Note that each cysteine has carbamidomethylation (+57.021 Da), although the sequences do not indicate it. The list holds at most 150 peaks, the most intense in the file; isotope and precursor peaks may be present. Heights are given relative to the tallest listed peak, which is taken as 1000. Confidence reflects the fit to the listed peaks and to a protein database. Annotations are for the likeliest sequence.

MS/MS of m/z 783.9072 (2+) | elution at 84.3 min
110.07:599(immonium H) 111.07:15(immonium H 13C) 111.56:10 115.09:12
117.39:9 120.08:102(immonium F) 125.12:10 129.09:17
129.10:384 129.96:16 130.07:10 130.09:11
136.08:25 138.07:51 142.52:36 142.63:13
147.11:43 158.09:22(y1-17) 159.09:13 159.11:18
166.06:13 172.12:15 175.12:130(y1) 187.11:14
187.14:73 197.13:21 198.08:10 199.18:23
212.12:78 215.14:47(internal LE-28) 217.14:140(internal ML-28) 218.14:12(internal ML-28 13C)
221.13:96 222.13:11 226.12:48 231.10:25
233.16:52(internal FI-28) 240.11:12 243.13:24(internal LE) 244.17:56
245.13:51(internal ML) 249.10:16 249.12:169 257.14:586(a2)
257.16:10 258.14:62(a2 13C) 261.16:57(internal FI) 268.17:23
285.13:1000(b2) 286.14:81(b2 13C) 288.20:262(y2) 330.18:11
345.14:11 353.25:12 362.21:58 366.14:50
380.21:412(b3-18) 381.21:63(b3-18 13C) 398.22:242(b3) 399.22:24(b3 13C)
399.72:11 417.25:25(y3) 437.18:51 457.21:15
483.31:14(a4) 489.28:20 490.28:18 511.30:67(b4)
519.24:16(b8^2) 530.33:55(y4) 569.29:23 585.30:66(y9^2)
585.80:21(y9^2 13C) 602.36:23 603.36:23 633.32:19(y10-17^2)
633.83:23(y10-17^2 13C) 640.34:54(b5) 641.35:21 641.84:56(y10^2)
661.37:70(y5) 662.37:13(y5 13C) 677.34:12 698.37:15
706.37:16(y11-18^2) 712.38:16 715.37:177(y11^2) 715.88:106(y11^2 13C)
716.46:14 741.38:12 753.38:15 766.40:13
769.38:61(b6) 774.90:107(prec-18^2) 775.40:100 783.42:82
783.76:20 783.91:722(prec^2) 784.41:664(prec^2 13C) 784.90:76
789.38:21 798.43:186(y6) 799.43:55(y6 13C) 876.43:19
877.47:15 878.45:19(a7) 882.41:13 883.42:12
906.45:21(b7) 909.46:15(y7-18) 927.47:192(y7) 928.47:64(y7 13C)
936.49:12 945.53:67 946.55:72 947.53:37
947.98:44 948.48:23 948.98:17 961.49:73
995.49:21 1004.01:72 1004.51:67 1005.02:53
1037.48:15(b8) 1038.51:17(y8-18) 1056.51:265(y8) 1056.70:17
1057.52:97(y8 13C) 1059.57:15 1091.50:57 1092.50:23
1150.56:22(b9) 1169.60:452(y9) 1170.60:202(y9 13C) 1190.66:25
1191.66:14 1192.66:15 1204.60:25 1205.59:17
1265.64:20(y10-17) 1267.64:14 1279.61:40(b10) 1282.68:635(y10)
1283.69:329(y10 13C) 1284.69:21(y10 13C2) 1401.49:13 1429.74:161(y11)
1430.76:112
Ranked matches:
#1 HFILEEHMLEIR: 99%
Formula: C71H111N19O19S | Theoretical neutral mass: 1565.8024 Da | Precursor mass error: -1.6 ppm | Intensity explained: 75% | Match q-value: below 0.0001 | Source protein: Glycine--tRNA ligase (NEMVEDRAFT_v1g162025, A7RRU7) | Position in protein: 114-125 | Organism: Nematostella vectensis | Observed mass: 1565.800 Da

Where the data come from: Organism of origin: Nematostella vectensis. Proteins were digested with trypsin. Instrument: Q Exactive, HCD.